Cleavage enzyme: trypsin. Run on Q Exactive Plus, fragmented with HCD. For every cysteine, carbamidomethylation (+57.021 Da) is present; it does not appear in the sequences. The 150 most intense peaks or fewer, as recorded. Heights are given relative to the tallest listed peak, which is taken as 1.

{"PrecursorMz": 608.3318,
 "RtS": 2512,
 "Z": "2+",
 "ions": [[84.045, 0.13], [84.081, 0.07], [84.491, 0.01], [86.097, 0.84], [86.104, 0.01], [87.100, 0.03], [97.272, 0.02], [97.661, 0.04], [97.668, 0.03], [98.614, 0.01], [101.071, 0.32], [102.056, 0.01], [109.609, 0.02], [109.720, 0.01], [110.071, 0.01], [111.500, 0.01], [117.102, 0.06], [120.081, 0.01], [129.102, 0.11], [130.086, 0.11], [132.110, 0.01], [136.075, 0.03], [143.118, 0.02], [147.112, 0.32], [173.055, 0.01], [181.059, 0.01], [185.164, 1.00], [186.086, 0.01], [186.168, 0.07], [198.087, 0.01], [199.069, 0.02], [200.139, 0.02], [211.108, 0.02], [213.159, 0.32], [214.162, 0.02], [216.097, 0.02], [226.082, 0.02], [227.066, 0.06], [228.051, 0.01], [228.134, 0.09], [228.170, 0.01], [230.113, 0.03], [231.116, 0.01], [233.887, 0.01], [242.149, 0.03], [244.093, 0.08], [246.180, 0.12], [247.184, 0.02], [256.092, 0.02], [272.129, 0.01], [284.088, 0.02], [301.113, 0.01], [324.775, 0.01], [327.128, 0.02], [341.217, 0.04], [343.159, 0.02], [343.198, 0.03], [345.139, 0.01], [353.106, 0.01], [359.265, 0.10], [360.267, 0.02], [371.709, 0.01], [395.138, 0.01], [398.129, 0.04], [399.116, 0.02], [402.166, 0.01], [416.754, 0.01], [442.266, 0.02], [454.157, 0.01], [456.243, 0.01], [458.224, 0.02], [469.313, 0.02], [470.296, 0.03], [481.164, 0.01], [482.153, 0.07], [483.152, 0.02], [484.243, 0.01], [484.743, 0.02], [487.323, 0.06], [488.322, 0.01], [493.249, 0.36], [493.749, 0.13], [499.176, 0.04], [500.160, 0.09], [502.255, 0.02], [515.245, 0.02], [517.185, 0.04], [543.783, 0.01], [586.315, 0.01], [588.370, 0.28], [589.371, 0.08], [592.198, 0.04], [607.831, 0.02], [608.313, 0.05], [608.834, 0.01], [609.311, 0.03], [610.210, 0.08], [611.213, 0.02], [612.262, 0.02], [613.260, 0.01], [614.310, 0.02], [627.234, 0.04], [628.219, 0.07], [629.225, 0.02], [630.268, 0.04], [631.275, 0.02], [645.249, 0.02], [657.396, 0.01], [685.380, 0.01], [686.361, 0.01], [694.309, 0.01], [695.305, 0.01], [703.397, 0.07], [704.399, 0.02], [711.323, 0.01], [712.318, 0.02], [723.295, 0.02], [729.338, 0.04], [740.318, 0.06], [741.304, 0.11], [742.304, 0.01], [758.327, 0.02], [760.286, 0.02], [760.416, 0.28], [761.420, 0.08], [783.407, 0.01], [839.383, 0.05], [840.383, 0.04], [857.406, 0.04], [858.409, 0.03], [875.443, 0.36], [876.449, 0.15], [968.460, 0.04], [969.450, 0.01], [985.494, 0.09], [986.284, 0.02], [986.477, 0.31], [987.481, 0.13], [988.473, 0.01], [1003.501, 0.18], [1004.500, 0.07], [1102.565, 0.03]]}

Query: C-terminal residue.
Lysine, symbol K.

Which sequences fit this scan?
IVQN[+0.9840]GDTQLVK
Confidence: 99%
Competing matches: n/a

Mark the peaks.
Q-NH3 immonium (84.05) | K-NH3 immonium (84.08) | L/I immonium (86.10) | L/I immonium isotope (87.10) | Q immonium (101.07) | y1-H2O (129.10) | y1-NH3 (130.09) | y1 (147.11) | internal N[+0.9840]G (173.06) | a2 (185.16) | a2 isotope (186.17) | internal VQ-CO (200.14) | b2 (213.16) | b2 isotope (214.16) | internal QN[+0.9840]-CO (216.10) | internal VQ (228.13) | y2-H2O (228.17) | internal TQ (230.11) | internal QL (242.15) | internal QN[+0.9840] (244.09) | y2 (246.18) | y2 isotope (247.18) | internal QN[+0.9840]G (301.11) | internal DTQ-H2O (327.13) | b3 (341.22) | internal VQN[+0.9840] (343.16) | y6-H2O++ (343.20) | internal DTQ (345.14) | y3 (359.27) | y3 isotope (360.27) | y7-H2O++ (371.71) | internal TQLV (442.27) | b4 (456.24) | internal DTQL (458.22) | y4-H2O (469.31) | y4-NH3 (470.30) | y4 (487.32) | y4 isotope (488.32) | y9-H2O++ (493.25) | y9-H2O++ isotope (493.75) | y9++ (502.26) | y5 (588.37) | y5 isotope (589.37) | y6-H2O (685.38) | y6 (703.40) | y6 isotope (704.40) | b7-H2O (711.32) | b7-NH3 (712.32) | b7 (729.34) | y7 (760.42) | y7 isotope (761.42) | b8-H2O (839.38) | b8-H2O isotope (840.38) | y8 (875.44) | y8 isotope (876.45) | y9-H2O (985.49) | y9-NH3 (986.48) | y9-NH3 isotope (987.48) | y9 (1003.50) | y9 isotope (1004.50) | y10 (1102.57)

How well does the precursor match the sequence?
Theoretical m/z = 608.3326, thus error = -1.3 ppm.

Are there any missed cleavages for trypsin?
No.

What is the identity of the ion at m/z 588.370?
Peak at m/z 588.370, assigned y5: the last 5 residues (TQLVK), charge 1+.

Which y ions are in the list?
y1, y2, y3, y4, y5, y6, y7, y8, y9 and y10.